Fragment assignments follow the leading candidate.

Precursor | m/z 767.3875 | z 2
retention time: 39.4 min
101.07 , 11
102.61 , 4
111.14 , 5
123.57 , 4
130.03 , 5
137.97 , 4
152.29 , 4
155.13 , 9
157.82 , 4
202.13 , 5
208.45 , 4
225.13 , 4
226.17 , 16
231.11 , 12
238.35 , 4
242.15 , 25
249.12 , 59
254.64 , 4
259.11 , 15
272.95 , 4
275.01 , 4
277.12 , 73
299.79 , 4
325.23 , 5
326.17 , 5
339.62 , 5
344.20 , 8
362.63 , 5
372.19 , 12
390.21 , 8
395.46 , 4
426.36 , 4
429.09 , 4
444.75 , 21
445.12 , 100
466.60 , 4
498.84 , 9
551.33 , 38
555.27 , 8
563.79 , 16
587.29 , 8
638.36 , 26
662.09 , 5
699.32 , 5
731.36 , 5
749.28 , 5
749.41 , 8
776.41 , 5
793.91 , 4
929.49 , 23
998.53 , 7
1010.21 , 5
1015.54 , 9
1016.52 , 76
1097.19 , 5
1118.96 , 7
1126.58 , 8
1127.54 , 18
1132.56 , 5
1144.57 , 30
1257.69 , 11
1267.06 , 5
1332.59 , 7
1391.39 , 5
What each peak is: y1 at 155.13; y2 at 226.17; y3 at 325.23; y5 at 551.33; y6 at 638.36; y8 at 929.49; y9 at 1016.52; y10 at 1144.57; b2 at 277.12; y10-H2O at 1126.58; y10-NH3 at 1127.54; y10-H2O²⁺ at 563.79; b2-H2O at 259.11; b3-H2O at 372.19; b5-H2O at 587.29; a2 at 249.12; int(LQ) at 242.15; int(PEV) at 326.17; imm. Q at 101.07
Candidate sequences:
#1 EFLQSYQSPEVAK(+8.01), probability 99%
Mods: a heavy SILAC label on K13
Elemental formula: C63[13C]6H104N14[15N]2O23
Mass error: +0.1 ppm
Matched intensity: 57%
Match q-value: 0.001
Taxon: Escherichia coli
Observed mass: 1532.760 Da

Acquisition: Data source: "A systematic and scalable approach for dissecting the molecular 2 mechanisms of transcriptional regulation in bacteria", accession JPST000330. The sample analysed here came from Escherichia coli. The proteins had been digested by trypsin. The peptide ions were fragmented by HCD; the mass spectrometer was LTQ Orbitrap Elite.